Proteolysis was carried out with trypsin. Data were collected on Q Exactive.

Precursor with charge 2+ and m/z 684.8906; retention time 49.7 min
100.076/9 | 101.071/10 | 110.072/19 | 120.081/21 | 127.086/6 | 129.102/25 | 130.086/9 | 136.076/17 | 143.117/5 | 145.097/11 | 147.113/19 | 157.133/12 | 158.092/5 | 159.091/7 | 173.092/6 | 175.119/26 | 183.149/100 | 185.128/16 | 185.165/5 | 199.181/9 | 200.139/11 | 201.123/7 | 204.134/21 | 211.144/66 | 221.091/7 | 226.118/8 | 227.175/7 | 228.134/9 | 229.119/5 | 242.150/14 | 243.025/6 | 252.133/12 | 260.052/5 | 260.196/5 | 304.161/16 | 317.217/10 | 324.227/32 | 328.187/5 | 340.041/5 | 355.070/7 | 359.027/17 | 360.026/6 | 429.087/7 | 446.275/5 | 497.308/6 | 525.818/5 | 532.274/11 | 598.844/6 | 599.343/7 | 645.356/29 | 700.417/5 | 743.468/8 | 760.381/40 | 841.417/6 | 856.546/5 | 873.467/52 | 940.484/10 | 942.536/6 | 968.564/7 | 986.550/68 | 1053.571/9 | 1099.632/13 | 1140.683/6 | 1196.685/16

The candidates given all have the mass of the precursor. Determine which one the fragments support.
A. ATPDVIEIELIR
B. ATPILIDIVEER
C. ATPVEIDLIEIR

B; ATPILIDIVEER. b and y ions matched to peaks: 5 for A, 11 for B and 5 for C.

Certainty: 99%
Peaks accounted for: 986.550 is y8; 873.467 is y7; 760.381 is y6; 324.227 is int PIL; 645.356 is y5; 175.119 is y1; 304.161 is y2; 1196.685 is y10; 242.150 is a3; 1099.632 is y9; 252.133 is b3-H2O; 145.097 is a2; 532.274 is y4; 599.343 is y10^2+i; 173.092 is b2; 598.844 is y10^2; 158.092 is y1-NH3; 328.187 is int DIV